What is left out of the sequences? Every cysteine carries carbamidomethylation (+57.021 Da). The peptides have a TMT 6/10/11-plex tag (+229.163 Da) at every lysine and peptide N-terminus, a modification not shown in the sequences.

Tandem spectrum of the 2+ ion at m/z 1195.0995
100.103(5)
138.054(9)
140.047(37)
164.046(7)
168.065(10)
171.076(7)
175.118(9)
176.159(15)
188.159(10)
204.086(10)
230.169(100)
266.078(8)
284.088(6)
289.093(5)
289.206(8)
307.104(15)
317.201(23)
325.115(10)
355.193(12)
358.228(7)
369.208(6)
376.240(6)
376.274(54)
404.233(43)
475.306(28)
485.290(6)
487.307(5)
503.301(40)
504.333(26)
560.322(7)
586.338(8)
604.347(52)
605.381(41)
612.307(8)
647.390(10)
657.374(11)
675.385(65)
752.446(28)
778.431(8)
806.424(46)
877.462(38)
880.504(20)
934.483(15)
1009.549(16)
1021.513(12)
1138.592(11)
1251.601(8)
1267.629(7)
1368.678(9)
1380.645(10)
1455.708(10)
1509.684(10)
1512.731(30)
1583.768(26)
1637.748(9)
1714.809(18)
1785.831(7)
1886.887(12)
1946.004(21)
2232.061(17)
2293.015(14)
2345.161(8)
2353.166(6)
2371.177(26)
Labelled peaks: 376.274 -> y1 +K; 504.333 -> y2 +Q; 605.381 -> y3 +T; 752.446 -> y4 +F; 880.504 -> y5 +Q; 1009.549 -> y6 +E; 1138.592 -> y7 +E; 1267.629 -> y8 +E; 1368.678 -> y9 +T; 1455.708 -> y10 +S; 1512.731 -> y11 +G; 1583.768 -> y12 +A; 1714.809 -> y13 +M; 1785.831 -> y14 +A; 1886.887 -> y15 +T; 317.201 -> b1 +S; 404.233 -> b2 +S; 503.301 -> b3 +V; 604.347 -> b4 +T; 675.385 -> b5 +A; 806.424 -> b6 +M; 877.462 -> b7 +A; 934.483 -> b8 +G; 1021.513 -> b9 +S; 1251.601 -> b11 +TE; 1380.645 -> b12 +E; 1509.684 -> b13 +E; 1637.748 -> b14 +Q; 487.307 -> y2-NH3; 485.290 -> b3-H2O; 586.338 -> b4-H2O; 657.374 -> b5-H2O; 289.206 -> a1; 376.240 -> a2; 475.306 -> a3; 647.390 -> a5; 778.431 -> a6; 230.169 -> tag ion
Best match: SSVTAMAGSTEEEQFTQK (prob. 99%)
PTMs: only the fixed ones
Molecular formula: C95[13C]8H167N23[15N]2O37S
Mass error: -1.7 ppm
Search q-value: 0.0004
From protein: isocitrate lyase (NEMVEDRAFT_v1g179675, A7RM89)

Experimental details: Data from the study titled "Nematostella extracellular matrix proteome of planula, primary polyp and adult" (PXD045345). Species: Nematostella vectensis. Experimental condition: material: decellularized mesoglea (extracellular matrix). Proteins were digested with trypsin. Spectrometer: Q Exactive.